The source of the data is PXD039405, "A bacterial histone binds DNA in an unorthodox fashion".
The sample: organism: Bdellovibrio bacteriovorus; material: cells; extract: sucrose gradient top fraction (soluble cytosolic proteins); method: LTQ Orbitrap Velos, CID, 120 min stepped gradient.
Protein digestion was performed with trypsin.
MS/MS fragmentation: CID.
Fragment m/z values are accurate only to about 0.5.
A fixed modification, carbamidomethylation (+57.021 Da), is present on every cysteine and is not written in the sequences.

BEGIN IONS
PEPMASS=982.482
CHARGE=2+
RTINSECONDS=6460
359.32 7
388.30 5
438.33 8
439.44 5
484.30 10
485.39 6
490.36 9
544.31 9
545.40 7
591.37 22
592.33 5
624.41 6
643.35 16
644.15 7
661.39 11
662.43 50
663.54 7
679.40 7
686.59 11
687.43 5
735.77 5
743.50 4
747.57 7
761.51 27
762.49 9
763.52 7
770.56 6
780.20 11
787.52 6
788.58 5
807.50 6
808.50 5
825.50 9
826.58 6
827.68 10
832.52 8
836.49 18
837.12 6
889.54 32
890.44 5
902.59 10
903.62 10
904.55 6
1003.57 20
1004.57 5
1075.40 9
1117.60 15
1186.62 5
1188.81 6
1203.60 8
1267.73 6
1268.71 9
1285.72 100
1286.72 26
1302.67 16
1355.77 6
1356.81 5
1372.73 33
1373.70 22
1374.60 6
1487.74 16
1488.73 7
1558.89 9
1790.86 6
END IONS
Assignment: EYLADSPANNGAVATMAIR
Confidence in the match: 99%
Mods: none
Calculated mass: 1962.9469 Da
Cleavages seen: 15 of 18
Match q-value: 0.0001
Protein match: Uncharacterized protein (B9G79_00800, A0A1Z3N400)
Protein positions: 136-154
Neutral mass: 1962.949 Da
Order taken from the database: E1-Y2, A17-R19
Fragment assignments:
ion	m/z
y3	359.32
y4	490.36
y5	591.37
y6	662.43
y7	761.51
y8	832.52
y9	889.54
y10	1003.57
y11	1117.60
y12	1188.81
y13	1285.72
y13 2+	643.35
y14	1372.73
y15	1487.74
y16	1558.89
y16 2+	780.20
y17 2+	836.49
b5	592.33
b6	679.40
b10	1075.40
b12	1203.60
b13	1302.67
b14	1373.70
y7-H2O	743.50
y13-H2O	1267.73
y13-NH3	1268.71
y17-H2O 2+	827.68
b3-H2O	388.30
b6-H2O	661.39
b12-NH3	1186.62
y6 isotope	663.54
y7 isotope	762.49
y9 isotope	890.44
y10 isotope	1004.57
y13 isotope	1286.72
b14 isotope	1374.60
y15 isotope	1488.73